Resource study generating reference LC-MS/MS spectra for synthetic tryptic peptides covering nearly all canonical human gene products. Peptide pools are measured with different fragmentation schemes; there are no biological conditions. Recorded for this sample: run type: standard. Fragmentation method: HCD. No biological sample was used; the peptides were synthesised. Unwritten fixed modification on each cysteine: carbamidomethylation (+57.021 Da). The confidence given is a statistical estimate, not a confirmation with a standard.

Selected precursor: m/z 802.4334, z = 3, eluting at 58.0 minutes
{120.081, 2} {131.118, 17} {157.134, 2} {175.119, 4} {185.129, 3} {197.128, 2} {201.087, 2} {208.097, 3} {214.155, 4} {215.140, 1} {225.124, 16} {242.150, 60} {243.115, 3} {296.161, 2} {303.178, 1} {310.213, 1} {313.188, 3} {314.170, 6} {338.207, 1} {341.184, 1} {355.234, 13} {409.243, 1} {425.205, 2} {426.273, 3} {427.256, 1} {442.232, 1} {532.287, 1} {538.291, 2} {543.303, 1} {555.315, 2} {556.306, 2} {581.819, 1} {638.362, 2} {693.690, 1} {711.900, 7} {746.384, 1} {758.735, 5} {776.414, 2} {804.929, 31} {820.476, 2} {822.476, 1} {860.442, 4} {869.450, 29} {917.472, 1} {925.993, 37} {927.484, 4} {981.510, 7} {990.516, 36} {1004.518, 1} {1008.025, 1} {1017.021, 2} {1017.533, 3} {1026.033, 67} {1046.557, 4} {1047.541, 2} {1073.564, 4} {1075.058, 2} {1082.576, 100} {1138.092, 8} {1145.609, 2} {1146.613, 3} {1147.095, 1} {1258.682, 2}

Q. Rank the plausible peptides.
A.
#1 LQLAELEGEFLVNEFITRQR (prob. 0.99)

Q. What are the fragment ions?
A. 120.081 = imm(F); 157.134 = int(LA-CO); 175.119 = y1; 185.129 = int(LA); 197.128 = int(IT-H2O); 201.087 = int(AE); 214.155 = a2; 215.140 = int(IT); 225.124 = b2-NH3; 242.150 = b2; 296.161 = int(LAE-H2O); 303.178 = y2; 313.188 = int(QLA); 314.170 = int(LAE); 338.207 = b3-NH3; 355.234 = b3; 409.243 = b4-NH3; 426.273 = b4; 427.256 = int(LAEL); 442.232 = int(QLAE); 532.287 = y8^2+; 538.291 = b5-NH3; 543.303 = y4-NH3; 555.315 = b5; 581.819 = y9^2+; 638.362 = y10^2+; 711.900 = y11^2+; 776.414 = y12^2+; 804.929 = y13^2+; 820.476 = y6; 860.442 = y14-H2O^2+; 869.450 = y14^2+; 917.472 = y15-NH3^2+; 925.993 = y15^2+; 981.510 = y16-H2O^2+; 990.516 = y16^2+; 1017.021 = y17-H2O^2+; 1026.033 = y17^2+; 1073.564 = y18-H2O^2+; 1082.576 = y18^2+; 1138.092 = y19-NH3^2+; 1145.609 = y9-NH3; 1146.613 = y19^2+; 1258.682 = y10-NH3

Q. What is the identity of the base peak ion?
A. m/z 1082.576 is assigned as y18^2+, that is, the last 18 residues (LAELEGEFLVNEFITRQR), charge 2+.